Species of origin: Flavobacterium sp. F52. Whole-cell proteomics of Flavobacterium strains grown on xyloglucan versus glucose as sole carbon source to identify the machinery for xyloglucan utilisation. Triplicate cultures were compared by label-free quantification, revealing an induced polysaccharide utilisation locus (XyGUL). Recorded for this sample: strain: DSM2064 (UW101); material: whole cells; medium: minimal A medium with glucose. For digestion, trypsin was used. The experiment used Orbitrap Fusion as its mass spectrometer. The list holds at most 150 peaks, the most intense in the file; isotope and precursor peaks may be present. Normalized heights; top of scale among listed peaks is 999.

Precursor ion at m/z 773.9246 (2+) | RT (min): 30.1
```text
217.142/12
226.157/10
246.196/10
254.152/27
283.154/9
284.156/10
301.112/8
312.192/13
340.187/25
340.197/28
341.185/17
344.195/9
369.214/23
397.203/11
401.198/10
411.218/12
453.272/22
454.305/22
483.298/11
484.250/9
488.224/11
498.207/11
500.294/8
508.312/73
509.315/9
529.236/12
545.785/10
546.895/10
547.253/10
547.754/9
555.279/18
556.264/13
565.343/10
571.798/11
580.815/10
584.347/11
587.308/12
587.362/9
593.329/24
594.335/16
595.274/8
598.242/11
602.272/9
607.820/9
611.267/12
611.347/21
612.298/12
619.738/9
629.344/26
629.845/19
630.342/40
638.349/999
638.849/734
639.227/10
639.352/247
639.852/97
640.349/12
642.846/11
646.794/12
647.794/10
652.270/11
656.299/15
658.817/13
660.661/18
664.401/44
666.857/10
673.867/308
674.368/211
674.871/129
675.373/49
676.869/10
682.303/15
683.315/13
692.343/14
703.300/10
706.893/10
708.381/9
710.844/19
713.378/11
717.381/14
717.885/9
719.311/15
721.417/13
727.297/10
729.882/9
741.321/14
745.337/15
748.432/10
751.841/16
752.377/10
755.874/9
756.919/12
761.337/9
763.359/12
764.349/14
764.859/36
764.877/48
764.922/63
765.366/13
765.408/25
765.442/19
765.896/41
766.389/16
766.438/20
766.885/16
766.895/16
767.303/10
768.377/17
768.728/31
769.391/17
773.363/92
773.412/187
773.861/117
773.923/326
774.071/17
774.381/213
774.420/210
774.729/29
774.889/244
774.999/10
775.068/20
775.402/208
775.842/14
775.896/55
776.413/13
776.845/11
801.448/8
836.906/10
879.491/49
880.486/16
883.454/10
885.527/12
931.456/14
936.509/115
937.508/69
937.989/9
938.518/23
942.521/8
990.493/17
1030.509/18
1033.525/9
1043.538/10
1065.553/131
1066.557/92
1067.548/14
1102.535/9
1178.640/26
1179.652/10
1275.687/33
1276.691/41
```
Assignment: LSAPIEGNTGVYVVK, 70%; else ISAPIEGNTGVYVVK, 25%
These differ only by I and L, which have the same mass.
Neutral mass: 1545.835 Da
Peak annotations under the best match: b3-H2O = 254.15 | int. EGN = 301.11 | int. PIE = 340.19 | b4 = 369.21 | y4 = 508.31 | y4 13C = 509.32 | y11-H2O^2 = 580.82 | b6-H2O = 593.33 | b6-H2O 13C = 594.34 | int. PIEGNT = 612.30 | y12-H2O^2 = 629.34 | y12-H2O^2 13C = 629.85 | y12^2 = 638.35 | y12^2 13C = 638.85 | y12^2 13C2 = 639.35 | y12^2 13C3 = 639.85 | y6 = 664.40 | y13^2 = 673.87 | y13^2 13C = 674.37 | y13^2 13C2 = 674.87 | y13^2 13C3 = 675.37 | y14-H2O^2 = 708.38 | y14^2 = 717.38 | y14^2 13C = 717.89 | prec-H2O^2 = 764.92 | prec-NH3^2 = 765.41 | y7 = 765.44 | prec^2 = 773.92 | prec^2 13C = 774.42 | y8 = 879.49 | y8 13C = 880.49 | b9 = 883.45 | y9 = 936.51 | y9 13C = 937.51 | y9 13C2 = 938.52 | y10 = 1065.55 | y10 13C = 1066.56 | y11 = 1178.64 | y11 13C = 1179.65 | y12 = 1275.69 | y12 13C = 1276.69